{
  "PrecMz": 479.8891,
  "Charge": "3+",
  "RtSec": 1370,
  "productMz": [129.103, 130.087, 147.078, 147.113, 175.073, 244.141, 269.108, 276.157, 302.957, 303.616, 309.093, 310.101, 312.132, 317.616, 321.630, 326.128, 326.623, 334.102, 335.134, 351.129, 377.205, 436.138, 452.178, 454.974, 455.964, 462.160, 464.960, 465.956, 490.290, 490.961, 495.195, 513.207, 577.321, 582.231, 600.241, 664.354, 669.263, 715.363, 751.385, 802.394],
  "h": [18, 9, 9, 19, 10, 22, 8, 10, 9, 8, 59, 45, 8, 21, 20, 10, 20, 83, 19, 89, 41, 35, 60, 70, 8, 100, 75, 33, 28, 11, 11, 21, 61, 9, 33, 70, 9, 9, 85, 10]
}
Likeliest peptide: SSHSNSSSSSLTEK
Match probability: 99%
Monoisotopic mass: 1436.6379 Da
Error: +5.2 ppm
Share of listed intensity explained: 37%
Cleavages seen: 11 of 13
Protein match: Protein FAM76B (FAM76B, Q5HYJ3)
Protein's organism: Homo sapiens
Measured neutral mass: 1436.645 Da
Stretches of unproven order: S4-N5
Peak annotations: y_1 at 147.113, y_2 at 276.157, y_3 at 377.205, y_4 at 490.290, y_5 at 577.321, y_6 at 664.354, y_7 at 751.385, b_2 at 175.073, b_3 at 312.132, b_5 at 513.207, b_6 at 600.241, y_1-H2O at 129.103, y_1-NH3 at 130.087, b_5-H2O at 495.195, b_6-H2O at 582.231, b_7-H2O at 669.263, b_7-H2O^2 at 335.134, a_2 at 147.078

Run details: This sample is of Homo sapiens origin. Peptide fragmentation: HCD.